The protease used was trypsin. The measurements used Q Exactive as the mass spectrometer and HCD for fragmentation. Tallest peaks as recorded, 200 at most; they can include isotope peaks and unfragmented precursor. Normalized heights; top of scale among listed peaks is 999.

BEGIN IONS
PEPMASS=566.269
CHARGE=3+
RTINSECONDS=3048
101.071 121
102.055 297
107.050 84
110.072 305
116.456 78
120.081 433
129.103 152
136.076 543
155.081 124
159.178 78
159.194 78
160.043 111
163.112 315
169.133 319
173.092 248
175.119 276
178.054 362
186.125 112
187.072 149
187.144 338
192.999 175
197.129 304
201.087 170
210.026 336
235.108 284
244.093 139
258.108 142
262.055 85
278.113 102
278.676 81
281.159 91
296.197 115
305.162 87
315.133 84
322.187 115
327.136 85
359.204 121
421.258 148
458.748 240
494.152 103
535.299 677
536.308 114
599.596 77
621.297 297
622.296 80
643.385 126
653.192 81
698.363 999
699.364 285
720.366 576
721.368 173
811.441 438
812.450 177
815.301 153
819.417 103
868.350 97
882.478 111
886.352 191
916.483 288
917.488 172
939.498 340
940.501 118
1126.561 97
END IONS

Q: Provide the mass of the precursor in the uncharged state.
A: It is 1695.785 Da, since (m/z − 1.00728) × 3 gives that value.

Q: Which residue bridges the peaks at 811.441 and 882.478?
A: With a residue mass of 71.037, alanine (A) matches the gap of 71.037.

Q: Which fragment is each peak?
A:
| m/z | ion |
|---|---|
| 698.363 | y5 |
| 535.299 | y4 |
| 136.076 | imm. Y |
| 811.441 | y6 |
| 120.081 | imm. F |
| 939.498 | y8 |
| 102.055 | imm. E |
| 699.364 | y5 13C |
| 175.119 | y1 |
| 173.092 | a2 |
| 886.352 | b11 |
| 812.450 | y6 13C |
| 201.087 | b2 |
| 815.301 | b10 |
| 187.072 | internal-EG |
| 421.258 | y3 |
| 258.108 | b3 |
| 244.093 | internal-EGG |
| 940.501 | y8 13C |
| 322.187 | y2 |
| 882.478 | y7 |
| 278.113 | internal-YN |
| 868.350 | b11-H2O |
| 305.162 | y2-NH3 |
| 315.133 | b4 |

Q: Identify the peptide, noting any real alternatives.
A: AEGGGEAGEGALYNVFR - 0.99